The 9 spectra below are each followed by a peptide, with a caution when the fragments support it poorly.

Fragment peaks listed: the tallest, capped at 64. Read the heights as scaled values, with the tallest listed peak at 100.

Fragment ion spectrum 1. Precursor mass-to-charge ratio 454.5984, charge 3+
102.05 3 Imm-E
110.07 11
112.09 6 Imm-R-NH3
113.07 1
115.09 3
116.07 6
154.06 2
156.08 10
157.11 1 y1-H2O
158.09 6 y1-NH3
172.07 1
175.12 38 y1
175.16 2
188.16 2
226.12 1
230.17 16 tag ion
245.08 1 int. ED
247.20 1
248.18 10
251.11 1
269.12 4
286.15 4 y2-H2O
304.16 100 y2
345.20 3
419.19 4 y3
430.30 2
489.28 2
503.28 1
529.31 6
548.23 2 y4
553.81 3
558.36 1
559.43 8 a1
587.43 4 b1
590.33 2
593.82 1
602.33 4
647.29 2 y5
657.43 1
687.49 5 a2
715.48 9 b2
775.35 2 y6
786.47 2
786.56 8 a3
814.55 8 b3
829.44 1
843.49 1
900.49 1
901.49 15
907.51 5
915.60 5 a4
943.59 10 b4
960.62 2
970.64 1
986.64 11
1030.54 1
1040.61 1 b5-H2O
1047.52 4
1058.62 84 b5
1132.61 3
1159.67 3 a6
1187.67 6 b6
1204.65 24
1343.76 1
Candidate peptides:
* [TMT6plex]-K[TMT6plex]QVEDER (99%)
Bonds covered: 6 of 6

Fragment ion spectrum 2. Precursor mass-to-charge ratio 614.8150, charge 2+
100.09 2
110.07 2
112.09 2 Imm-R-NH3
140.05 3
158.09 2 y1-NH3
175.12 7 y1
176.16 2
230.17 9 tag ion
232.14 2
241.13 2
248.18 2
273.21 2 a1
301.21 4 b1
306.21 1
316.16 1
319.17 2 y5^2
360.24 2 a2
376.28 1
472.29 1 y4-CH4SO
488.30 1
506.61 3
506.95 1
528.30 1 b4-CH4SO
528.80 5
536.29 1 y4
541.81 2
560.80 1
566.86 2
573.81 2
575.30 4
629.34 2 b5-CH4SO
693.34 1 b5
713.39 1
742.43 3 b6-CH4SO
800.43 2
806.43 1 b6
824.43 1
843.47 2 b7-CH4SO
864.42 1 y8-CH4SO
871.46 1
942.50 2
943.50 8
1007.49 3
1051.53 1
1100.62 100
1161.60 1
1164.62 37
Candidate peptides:
* [TMT6plex]-ASGM[Oxidation]TLTM[Oxidation]R (90%)
Bonds covered: 5 of 8

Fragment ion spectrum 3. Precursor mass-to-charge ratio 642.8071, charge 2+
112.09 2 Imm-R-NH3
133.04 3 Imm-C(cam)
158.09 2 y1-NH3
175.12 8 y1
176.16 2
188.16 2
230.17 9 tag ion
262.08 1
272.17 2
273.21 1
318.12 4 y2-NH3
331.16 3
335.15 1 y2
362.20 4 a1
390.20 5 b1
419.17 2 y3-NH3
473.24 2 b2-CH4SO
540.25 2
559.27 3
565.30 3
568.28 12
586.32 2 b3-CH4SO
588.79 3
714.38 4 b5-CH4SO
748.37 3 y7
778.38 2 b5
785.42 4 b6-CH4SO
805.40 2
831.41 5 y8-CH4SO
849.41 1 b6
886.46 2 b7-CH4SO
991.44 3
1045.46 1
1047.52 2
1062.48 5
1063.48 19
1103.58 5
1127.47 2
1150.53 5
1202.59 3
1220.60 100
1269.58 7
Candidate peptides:
* [TMT6plex]-C[Carbamidomethyl]M[Oxidation]LGAATC[Carbamidomethyl]R (90%)
Bonds covered: 6 of 8

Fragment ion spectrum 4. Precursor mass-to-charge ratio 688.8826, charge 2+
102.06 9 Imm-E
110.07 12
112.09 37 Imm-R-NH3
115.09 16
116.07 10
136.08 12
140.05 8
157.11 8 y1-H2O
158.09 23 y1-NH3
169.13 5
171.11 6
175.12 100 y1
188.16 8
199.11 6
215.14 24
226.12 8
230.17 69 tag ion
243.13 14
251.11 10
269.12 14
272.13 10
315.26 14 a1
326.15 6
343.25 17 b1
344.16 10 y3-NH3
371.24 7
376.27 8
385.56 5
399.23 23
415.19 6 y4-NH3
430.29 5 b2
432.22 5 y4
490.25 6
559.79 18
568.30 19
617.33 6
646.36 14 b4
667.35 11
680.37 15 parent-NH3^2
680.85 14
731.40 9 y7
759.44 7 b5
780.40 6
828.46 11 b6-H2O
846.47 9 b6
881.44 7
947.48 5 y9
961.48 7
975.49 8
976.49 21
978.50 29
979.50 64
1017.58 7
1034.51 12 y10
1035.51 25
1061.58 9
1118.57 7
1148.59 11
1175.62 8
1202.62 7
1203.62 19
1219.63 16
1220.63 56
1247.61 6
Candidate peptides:
* [TMT6plex]-LSSELSVAGER (99%)
Bonds covered: 7 of 10

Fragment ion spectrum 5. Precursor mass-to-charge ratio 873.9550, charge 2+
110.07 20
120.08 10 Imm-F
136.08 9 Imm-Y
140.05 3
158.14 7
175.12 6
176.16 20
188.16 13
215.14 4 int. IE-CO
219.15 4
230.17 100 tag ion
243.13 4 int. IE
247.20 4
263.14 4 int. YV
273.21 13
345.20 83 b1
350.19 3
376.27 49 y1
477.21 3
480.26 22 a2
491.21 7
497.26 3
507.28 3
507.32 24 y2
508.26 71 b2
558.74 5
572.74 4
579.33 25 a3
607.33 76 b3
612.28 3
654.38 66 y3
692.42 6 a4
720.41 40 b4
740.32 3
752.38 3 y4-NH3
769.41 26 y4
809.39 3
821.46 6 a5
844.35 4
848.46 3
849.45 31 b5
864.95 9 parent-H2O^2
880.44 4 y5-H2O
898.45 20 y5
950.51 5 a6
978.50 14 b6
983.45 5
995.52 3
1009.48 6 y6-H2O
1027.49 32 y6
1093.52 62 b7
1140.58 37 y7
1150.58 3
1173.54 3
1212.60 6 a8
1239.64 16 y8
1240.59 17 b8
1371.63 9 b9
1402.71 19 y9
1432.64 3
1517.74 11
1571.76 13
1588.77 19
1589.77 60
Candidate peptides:
* [TMT6plex]-DYVIEEDFMK[TMT6plex] (99%)
Bonds covered: 9 of 9

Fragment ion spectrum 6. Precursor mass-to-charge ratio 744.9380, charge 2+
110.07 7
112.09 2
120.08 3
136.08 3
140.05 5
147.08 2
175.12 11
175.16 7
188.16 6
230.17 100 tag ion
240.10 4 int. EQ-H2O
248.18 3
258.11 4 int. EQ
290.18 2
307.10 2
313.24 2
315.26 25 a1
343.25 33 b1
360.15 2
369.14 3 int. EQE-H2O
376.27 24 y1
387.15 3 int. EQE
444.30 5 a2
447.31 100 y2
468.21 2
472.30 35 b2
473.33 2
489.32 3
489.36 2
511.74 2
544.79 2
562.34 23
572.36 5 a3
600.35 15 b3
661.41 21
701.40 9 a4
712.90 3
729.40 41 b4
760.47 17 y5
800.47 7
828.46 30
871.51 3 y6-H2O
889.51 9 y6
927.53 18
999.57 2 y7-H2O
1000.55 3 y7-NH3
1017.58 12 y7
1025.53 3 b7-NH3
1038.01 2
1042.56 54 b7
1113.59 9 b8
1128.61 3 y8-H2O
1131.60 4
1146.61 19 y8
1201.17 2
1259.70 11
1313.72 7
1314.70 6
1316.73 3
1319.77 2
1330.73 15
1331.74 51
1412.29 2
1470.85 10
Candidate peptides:
* [TMT6plex]-LEQEIAEAK[TMT6plex] (70%)

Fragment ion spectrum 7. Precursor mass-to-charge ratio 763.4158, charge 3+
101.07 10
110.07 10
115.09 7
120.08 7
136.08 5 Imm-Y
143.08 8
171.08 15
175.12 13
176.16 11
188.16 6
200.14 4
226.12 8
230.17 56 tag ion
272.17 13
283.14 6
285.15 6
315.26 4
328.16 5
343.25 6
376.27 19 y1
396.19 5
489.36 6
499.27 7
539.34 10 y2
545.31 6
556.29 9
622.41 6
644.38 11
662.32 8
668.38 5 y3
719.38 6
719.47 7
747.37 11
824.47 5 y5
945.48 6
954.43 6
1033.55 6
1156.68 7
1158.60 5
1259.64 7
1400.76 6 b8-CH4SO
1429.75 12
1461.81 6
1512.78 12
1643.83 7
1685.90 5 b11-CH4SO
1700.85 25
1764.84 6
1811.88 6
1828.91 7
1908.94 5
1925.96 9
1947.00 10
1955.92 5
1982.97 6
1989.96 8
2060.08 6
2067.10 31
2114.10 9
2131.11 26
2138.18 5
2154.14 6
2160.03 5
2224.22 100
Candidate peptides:
* [TMT6plex]-TEEM[Oxidation]LK[TMT6plex]EEGVEYK[TMT6plex] (90%)
Bonds covered: 4 of 12

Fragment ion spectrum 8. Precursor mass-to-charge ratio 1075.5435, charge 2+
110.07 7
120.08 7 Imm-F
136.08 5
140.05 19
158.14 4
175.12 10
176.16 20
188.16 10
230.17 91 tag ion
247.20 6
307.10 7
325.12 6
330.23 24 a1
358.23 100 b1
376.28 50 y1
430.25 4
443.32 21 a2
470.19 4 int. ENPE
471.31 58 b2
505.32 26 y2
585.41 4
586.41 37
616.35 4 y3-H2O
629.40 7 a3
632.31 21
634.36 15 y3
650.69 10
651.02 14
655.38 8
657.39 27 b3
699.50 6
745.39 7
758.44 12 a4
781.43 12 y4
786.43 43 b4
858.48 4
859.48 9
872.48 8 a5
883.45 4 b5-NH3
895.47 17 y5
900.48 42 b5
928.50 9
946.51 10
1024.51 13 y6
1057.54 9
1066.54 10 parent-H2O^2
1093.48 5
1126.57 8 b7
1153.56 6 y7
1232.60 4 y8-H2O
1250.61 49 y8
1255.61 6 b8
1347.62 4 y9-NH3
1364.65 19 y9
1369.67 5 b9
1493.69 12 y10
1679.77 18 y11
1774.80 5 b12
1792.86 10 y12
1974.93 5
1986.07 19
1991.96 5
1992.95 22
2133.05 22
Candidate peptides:
* [TMT6plex]-QIWENPEENFEEK[TMT6plex] (99%)
Bonds covered: 12 of 12

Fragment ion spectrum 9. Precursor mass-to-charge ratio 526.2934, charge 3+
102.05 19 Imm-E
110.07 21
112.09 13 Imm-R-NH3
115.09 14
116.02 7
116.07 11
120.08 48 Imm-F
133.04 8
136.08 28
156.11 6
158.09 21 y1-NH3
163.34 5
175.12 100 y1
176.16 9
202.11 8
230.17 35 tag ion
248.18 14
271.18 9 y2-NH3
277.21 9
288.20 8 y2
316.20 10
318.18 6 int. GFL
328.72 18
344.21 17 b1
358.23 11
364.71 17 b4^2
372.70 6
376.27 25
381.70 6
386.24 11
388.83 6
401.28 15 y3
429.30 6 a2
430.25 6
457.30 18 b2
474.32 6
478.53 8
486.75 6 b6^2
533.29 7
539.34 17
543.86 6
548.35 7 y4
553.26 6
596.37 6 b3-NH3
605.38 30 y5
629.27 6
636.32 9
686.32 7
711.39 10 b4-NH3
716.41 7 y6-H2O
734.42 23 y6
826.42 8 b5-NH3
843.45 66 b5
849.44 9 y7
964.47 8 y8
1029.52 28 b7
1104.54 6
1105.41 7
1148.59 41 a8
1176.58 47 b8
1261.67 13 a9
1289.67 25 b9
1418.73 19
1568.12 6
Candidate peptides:
* [TMT6plex]-NLRDDEGFLIR (99%)
Bonds covered: 10 of 10

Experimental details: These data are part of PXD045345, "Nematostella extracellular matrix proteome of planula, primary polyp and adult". The sample under study is from Nematostella vectensis. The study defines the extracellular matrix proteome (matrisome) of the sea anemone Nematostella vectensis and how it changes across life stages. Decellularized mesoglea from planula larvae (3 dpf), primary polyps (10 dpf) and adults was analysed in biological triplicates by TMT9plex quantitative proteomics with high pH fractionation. Enzymatic digestion was performed using trypsin. Run on Q Exactive.